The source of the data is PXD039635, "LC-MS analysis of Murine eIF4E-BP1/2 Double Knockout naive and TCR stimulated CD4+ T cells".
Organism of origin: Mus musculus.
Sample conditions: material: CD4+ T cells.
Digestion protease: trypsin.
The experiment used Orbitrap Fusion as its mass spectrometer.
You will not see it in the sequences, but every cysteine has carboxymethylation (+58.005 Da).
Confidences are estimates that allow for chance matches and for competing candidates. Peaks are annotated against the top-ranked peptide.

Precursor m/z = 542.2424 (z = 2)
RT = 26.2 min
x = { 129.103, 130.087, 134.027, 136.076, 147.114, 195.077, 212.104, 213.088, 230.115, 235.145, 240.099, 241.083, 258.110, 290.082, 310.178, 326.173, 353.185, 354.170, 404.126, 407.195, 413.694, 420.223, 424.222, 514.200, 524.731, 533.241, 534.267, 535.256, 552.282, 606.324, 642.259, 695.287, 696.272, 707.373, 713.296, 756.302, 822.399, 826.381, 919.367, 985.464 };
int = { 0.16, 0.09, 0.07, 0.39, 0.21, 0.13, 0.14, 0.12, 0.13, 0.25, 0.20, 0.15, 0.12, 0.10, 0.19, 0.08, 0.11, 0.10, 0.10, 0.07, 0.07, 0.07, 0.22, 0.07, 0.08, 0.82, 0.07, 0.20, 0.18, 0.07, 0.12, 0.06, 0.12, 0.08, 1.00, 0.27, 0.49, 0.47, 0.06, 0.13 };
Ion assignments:
y1 +K	147.114
y2 +Y	310.178
y3 +N	424.222
y4 +Q	552.282
y5 +C	713.296
y6 +I	826.381
y6++	413.694
b2 +QE	258.110
y1-H2O	129.103
y1-NH3	130.087
y3-NH3	407.195
y4-H2O	534.267
y4-NH3	535.256
y5-NH3	696.272
b2-H2O	240.099
b2-NH3	241.083
b3-H2O	353.185
b3-NH3	354.170
b4-H2O	514.200
b5-H2O	642.259
b6-H2O	756.302
b7-H2O	919.367
a2	230.115
precursor-H2O++	533.241
int CQ	290.082
int CQN	404.126
Imm-Y	136.076
Best candidate: QEICQNYK - 0.99
Molecular formula: C45H70N12O17S; Precursor mass error: -0.0 ppm; Intensity explained: 77%; Precursor neutral mass: 1082.470 Da